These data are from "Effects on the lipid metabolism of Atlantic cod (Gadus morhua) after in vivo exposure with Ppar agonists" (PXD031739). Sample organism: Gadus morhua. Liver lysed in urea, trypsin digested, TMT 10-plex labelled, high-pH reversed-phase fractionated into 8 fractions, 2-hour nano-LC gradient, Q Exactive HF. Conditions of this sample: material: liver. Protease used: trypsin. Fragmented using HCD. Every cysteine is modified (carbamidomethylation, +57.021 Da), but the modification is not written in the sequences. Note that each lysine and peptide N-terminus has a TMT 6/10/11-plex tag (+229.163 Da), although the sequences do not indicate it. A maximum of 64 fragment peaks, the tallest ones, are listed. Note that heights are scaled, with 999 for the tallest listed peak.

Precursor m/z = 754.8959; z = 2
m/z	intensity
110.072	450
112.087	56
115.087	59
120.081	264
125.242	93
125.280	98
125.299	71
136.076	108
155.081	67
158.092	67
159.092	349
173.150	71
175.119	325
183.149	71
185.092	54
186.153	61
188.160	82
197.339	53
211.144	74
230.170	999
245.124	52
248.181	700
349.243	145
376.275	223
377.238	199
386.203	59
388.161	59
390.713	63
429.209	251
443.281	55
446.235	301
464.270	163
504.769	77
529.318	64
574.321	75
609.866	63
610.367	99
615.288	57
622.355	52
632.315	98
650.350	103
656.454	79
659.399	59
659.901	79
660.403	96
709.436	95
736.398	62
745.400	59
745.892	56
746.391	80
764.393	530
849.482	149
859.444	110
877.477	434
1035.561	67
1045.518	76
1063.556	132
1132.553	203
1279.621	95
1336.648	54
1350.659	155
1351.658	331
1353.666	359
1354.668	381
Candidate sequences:
- FSWNLWPSSR (confidence 0.99)
Monoisotopic mass: 1507.7775 Da | Precursor error: -0.2 ppm | Explained intensity: 55% | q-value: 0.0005 | Protein match: Protein transport protein SEC23 (sec23b, A0A8C5BPS2) | Location: 19-28 | Taxon: Gadus morhua | Residues whose order the peaks leave open: P7-S9
Ion assignments: {"112.09": "imm(R-NH3)", "120.08": "imm(F)", "158.09": "y1-NH3", "159.09": "imm(W)", "175.12": "y1", "185.09": "int. PS", "230.17": "intact tag", "245.12": "y2-NH3", "349.24": "a1", "377.24": "b1", "388.16": "int. SWN", "429.21": "y4-NH3", "446.24": "y4", "464.27": "b2", "615.29": "y5-NH3", "622.36": "a3", "632.32": "y5", "650.35": "b3", "736.40": "a4", "745.40": "y6", "745.89": "prec-H2O++", "746.39": "prec-H2O++ 13C", "764.39": "b4", "849.48": "a5", "859.44": "y7", "877.48": "b5", "1035.56": "a6", "1045.52": "y8", "1063.56": "b6", "1132.55": "y9"}